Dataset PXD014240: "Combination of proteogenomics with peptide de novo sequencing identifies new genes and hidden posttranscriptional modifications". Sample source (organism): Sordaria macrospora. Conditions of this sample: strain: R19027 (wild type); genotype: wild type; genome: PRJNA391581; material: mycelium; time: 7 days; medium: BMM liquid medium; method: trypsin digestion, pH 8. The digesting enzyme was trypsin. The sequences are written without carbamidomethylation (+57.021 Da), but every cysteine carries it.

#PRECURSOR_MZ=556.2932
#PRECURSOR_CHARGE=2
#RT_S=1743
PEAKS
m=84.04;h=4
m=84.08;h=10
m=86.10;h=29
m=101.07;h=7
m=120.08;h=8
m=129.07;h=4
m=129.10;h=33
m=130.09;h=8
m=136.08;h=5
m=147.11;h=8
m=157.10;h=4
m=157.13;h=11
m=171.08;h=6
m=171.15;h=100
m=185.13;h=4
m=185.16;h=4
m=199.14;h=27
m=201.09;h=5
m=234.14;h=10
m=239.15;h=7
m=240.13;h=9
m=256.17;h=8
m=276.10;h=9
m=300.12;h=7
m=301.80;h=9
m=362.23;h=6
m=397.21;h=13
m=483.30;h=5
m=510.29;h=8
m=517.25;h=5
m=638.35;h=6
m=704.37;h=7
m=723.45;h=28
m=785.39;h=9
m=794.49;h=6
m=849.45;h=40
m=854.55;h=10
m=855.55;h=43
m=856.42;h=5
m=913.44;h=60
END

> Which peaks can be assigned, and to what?
147.11 y1 | 234.14 y2 | 397.21 y3 | 510.29 y4 | 638.35 y5 | 785.39 y6 | 856.42 y7 | 913.44 y8 | 199.14 b2 | 256.17 b3 | 129.10 y1-H2O | 130.09 y1-NH3 | 849.45 y8-CH4SO | 171.15 a2 | 129.07 int(GA) | 157.10 int(VG) | 276.10 int(M[Oxidation]Q) | 84.04 imm Q-NH3 | 84.08 imm K-NH3 | 86.10 imm L/I | 101.07 imm Q | 136.08 imm Y

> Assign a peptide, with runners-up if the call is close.
1. VVGAM[Oxidation]QLYSK (confidence 0.99)

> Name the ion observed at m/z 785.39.
m/z 785.39, ion y6, the last 6 residues (MQLYSK), charge 1+.

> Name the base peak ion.
For m/z 171.15, the assignment is a2: the first 2 residues (VV), charge 1+, minus CO.

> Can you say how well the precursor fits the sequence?
Using the theoretical m/z of 556.2944, one obtains an error of -2.2 ppm.